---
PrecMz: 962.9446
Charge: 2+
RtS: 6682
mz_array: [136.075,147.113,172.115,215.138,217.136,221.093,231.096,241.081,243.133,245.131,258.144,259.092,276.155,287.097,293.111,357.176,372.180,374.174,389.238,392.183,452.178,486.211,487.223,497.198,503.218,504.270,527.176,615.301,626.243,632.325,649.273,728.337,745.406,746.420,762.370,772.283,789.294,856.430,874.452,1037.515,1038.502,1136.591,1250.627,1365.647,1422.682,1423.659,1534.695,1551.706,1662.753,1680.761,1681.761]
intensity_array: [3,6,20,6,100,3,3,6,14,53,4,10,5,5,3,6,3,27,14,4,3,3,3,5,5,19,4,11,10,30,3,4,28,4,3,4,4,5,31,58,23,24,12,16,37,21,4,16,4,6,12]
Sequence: MLEEGN[+0.9840]NVYEIQDLEK - probable, 90%; alternatively MLEEGNN[+0.9840]VYEIQDLEK - outside chance, 5%
Modified residues: deamidation on N6; Calculated monoisotopic mass: 1923.8772 Da; Share of listed intensity explained: 83%; Backbone bonds with an ion: 14 of 15; Source protein: Purine-cytosine permease FCY2 (FCY2, P17064); Species: Saccharomyces cerevisiae; Residues the ladder does not order: M1-L2
Ions assigned, assuming the first:
| m/z | ion |
|---|---|
| 136.075 | imm Y |
| 147.113 | y1 |
| 215.138 | internal-LE-CO |
| 217.136 | a2 |
| 231.096 | internal-EE-CO |
| 241.081 | internal-EE-H2O |
| 243.133 | internal-LE |
| 245.131 | b2 |
| 258.144 | y2-H2O |
| 259.092 | internal-EE |
| 276.155 | y2 |
| 287.097 | internal-GN[+0.9840]N |
| 293.111 | internal-YE |
| 357.176 | internal-IQD |
| 374.174 | b3 |
| 389.238 | y3 |
| 392.183 | internal-VYE |
| 503.218 | b4 |
| 504.270 | y4 |
| 615.301 | y5-NH3 |
| 632.325 | y5 |
| 745.406 | y6 |
| 772.283 | b7-NH3 |
| 874.452 | y7 |
| 1037.515 | y8 |
| 1136.591 | y9 |
| 1250.627 | y10 |
| 1365.647 | y11 |
| 1422.682 | y12 |
| 1534.695 | y13-NH3 |
| 1551.706 | y13 |
| 1662.753 | y14-H2O |
| 1680.761 | y14 |
| 1681.761 | y14 iso1 |

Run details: Taxon: Saccharomyces cerevisiae. For digestion, trypsin was used. These spectra were measured on Q Exactive.